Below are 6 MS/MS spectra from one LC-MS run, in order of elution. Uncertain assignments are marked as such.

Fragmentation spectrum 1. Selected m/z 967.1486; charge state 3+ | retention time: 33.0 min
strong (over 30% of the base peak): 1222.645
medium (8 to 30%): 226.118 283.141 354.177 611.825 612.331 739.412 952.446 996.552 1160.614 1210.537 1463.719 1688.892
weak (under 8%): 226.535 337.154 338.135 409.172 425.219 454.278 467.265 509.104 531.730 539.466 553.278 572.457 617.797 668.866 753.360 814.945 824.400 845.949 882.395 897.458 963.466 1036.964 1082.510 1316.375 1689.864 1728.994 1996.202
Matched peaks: y4 = 454.278, y7 = 739.412, y10 = 996.552, y12 = 1222.645, y12++ = 611.825, y17 = 1688.892, b9 = 882.395, b12 = 1210.537, b3-H2O = 338.135, b4-H2O = 409.172, internal QP = 226.118, internal PQG = 283.141, internal QPQ = 354.177, internal PQGAI = 467.265, internal PAAGQQ = 553.278, y12++ M+1 = 612.331
Suggested sequence: EEPAAGQQAEAQPQGAIPEGTVLGDGHIK picked at isotope +1
Confidence: 60%

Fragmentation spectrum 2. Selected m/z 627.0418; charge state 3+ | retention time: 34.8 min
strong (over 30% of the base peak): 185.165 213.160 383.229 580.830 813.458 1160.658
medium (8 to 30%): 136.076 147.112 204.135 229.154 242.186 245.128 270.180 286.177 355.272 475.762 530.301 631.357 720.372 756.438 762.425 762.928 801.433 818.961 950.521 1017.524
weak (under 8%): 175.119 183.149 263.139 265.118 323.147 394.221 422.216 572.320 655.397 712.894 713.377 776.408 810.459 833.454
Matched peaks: y1 = 175.119, y6 = 655.397, y7 = 756.438, y8 = 813.458, y9 = 950.521, y9++ = 475.762, y11 = 1160.658, y11++ = 580.830, y12++ = 631.357, y13++ = 712.894, y14++ = 762.425, y15++ = 818.961, b2 = 242.186, b3 = 355.272, y11-NH3++ = 572.320, y15-NH3++ = 810.459, internal IV-CO = 185.165, internal IV = 213.160, internal VY = 263.139, internal YT = 265.118, immonium Y = 136.076, y14++ M+1 = 762.928
Suggested sequence: LKIVYTPLHGTGNLPVR picked at isotope +1
Confidence: 99%
PTMs: none; Share of listed intensity explained: 63%; Residues the ladder does not order: L1-K2, P7-L8, G12-V16

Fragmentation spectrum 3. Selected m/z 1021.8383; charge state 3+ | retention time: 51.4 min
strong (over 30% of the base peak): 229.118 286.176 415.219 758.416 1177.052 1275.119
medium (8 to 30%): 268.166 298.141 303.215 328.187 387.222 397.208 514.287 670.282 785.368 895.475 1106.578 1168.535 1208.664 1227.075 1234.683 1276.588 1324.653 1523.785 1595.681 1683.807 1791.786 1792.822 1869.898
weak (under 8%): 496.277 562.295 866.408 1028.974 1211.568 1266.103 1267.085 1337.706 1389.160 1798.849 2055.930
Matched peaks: y2 = 303.215, y5 = 562.295, y7 = 758.416, y8 = 895.475, y11 = 1208.664, y12 = 1337.706, y14 = 1523.785, y15 = 1683.807, y16 = 1798.849, y17 = 1869.898, y18 = 2055.930, y21++ = 1177.052, y23++ = 1275.119, y24++ = 1324.653, y25++ = 1389.160, b3 = 286.176, b4 = 415.219, b5 = 514.287, y21-NH3++ = 1168.535, y23-H2O++ = 1266.103, b3-H2O = 268.166, b4-H2O = 397.208, b5-H2O = 496.277, a4 = 387.222, internal VE = 229.118, internal PAE = 298.141, internal VVE = 328.187, internal PAEWAD = 670.282
Suggested sequence: SVVEVPVPAEWADC[Carbamidomethyl]GEESLLHPVSGDRK picked at isotope +1
Confidence: 99%
PTMs: carbamidomethylation on C14; Share of listed intensity explained: 82%; Residues the ladder does not order: S1-V3, P6-V7, P8-E10, G15-E16, S18-L20, P22-V23, S24-D26, R27-K28

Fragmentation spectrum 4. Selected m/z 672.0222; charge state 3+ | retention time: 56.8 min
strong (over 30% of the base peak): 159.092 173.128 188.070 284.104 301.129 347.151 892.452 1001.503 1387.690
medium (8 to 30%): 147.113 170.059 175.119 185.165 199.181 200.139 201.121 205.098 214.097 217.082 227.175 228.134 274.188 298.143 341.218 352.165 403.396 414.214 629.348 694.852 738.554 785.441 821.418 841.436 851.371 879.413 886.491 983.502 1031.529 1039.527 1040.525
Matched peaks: y1 = 147.113, y5 = 629.348, y7 = 785.441, y8 = 886.491, y9 = 1001.503, y13 = 1387.690, b2 = 301.129, b3 = 414.214, y9-H2O = 983.502, b2-NH3 = 284.104, internal IL-CO = 199.181, internal NI-CO = 200.139, internal DT = 217.082, internal IL = 227.175, internal NI = 228.134, internal NIL = 341.218, immonium W = 159.092
Suggested sequence: WNILVADTVDTGVHTLMK picked at isotope +1
Confidence: 90%
PTMs: none; Share of listed intensity explained: 52%; Residues the ladder does not order: W1-N2, L4-V5, A6-V9, G12-V13, H14-M17

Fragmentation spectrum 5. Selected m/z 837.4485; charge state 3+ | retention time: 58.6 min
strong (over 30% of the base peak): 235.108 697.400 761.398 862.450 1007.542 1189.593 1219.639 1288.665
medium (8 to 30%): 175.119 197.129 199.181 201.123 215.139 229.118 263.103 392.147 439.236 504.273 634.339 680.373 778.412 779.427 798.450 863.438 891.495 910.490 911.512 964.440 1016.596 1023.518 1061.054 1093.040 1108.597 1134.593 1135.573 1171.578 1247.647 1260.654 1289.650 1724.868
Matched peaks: y6 = 634.339, y8 = 910.490, y9 = 1007.542, y9++ = 504.273, y10 = 1108.597, b2 = 263.103, b3 = 392.147, b11 = 1189.593, b12 = 1288.665, y2-NH3 = 201.123, b11-H2O = 1171.578, a2 = 235.108, a12 = 1260.654
Suggested sequence: DFEISARPSVSVLTPYIESSLAK picked at isotope +1
Confidence: 90%
PTMs: none; Share of listed intensity explained: 40%; Residues the ladder does not order: D1-F2, I4-S11, Y16-I17, E18-K23

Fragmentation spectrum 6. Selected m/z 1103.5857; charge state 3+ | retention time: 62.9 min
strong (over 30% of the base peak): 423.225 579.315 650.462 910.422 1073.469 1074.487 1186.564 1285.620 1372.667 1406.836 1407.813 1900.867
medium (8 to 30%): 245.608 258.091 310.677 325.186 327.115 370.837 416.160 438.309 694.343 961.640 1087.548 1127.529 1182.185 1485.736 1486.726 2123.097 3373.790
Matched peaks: y3 = 423.225, y5 = 579.315, y6 = 694.343, y8 = 910.422, y9 = 1073.469, y10 = 1186.564, y11 = 1285.620, y12 = 1372.667, y13 = 1485.736, y17 = 1900.867, b4 = 438.309, b6 = 650.462, b9 = 961.640, b14 = 1406.836, internal PC[Carbamidomethyl] = 258.091, internal APC[Carbamidomethyl]S = 416.160
Suggested sequence: KPVIIVPTIASTDAPC[Carbamidomethyl]SALSVIYTDDGVFEK picked at isotope +2
Confidence: 90%
PTMs: carbamidomethylation on C16; Share of listed intensity explained: 68%; Residues the ladder does not order: K1-I4, I5-V6, P7-I9, A10-A14, P15-A18, T24-D25, G27-V28, F29-K31

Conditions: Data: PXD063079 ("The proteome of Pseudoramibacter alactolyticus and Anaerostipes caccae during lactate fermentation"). Species listed for the study: Anaerostipes caccae and Pseudoramibacter alactolyticus. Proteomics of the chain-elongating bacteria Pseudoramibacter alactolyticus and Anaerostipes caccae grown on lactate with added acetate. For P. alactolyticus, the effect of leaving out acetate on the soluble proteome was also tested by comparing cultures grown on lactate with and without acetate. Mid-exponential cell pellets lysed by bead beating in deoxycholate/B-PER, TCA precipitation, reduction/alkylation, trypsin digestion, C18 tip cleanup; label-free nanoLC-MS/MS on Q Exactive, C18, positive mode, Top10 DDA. Protease for the digest: trypsin. For these measurements the instrument was Q Exactive and fragmentation was done by HCD.